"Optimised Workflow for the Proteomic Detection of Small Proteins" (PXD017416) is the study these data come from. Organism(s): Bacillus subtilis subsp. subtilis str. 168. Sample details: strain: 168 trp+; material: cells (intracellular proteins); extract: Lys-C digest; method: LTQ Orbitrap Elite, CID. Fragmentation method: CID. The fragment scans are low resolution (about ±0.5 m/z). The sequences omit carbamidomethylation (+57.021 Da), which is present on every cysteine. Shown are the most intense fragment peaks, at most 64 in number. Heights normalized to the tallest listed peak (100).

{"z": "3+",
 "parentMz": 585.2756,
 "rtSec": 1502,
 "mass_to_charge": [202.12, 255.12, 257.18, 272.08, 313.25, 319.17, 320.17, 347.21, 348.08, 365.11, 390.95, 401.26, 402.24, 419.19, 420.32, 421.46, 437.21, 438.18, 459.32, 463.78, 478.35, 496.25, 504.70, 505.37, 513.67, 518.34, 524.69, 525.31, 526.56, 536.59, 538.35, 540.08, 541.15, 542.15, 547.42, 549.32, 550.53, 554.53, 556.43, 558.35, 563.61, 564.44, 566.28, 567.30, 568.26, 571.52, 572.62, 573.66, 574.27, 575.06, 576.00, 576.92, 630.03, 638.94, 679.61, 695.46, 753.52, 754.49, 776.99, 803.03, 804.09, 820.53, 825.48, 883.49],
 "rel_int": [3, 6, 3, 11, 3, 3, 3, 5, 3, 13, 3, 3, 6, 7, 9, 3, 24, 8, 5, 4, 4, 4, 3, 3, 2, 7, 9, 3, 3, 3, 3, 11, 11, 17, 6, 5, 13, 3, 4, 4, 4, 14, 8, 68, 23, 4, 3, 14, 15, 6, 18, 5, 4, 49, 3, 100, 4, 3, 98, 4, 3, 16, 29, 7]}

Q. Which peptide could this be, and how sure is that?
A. NSYLEVMNERENQK - 99%

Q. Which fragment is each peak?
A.
459.32  y7(2+)
524.69  y8(2+)
574.27  y9(2+)
638.94  y10(2+)
695.46  y11(2+)
776.99  y12(2+)
820.53  y13(2+)
202.12  b2
365.11  b3
478.35  b4
541.15  b9(2+)